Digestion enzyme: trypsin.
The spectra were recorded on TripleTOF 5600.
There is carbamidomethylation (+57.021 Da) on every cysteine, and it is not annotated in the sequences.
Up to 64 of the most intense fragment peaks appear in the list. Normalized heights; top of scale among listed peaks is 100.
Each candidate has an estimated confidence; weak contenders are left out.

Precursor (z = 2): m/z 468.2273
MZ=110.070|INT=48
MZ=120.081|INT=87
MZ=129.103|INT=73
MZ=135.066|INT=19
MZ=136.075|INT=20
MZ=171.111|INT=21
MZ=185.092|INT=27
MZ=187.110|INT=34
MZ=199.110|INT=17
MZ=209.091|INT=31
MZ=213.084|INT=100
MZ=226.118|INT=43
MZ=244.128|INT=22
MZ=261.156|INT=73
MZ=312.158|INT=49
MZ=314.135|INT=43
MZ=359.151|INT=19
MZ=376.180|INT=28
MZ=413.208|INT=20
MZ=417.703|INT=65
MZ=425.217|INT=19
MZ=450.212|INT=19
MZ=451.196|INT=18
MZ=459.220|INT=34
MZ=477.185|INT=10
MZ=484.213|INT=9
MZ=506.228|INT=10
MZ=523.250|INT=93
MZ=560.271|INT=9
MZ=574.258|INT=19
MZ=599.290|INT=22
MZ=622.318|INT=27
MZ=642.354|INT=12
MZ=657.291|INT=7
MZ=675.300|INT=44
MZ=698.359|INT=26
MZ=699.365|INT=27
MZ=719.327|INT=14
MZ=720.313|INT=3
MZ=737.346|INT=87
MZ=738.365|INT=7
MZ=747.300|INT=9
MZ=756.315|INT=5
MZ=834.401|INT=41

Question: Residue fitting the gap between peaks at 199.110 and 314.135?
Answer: They sit 115.025 apart, and that matches aspartate (D) (residue mass 115.027).

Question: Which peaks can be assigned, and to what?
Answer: 261.156 -> y2, 376.180 -> y3, 523.250 -> y4, 622.318 -> y5, 737.346 -> y6, 834.401 -> y7, 417.703 -> y7++, 199.110 -> b2, 314.135 -> b3, 413.208 -> b4, 560.271 -> b5, 675.300 -> b6, 129.103 -> y1-H2O, 244.128 -> y2-NH3, 359.151 -> y3-NH3, 506.228 -> y4-NH3, 719.327 -> y6-H2O, 720.313 -> y6-NH3, 657.291 -> b6-H2O, 171.111 -> a2, 459.220 -> precursor-H2O++, 120.081 -> imm. F

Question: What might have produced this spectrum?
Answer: TPDVFDNK, 99%

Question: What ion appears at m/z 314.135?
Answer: m/z 314.135 is assigned as b3, that is, the first 3 residues (TPD), charge 1+.

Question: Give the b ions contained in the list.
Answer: b2, b3, b4, b5 and b6.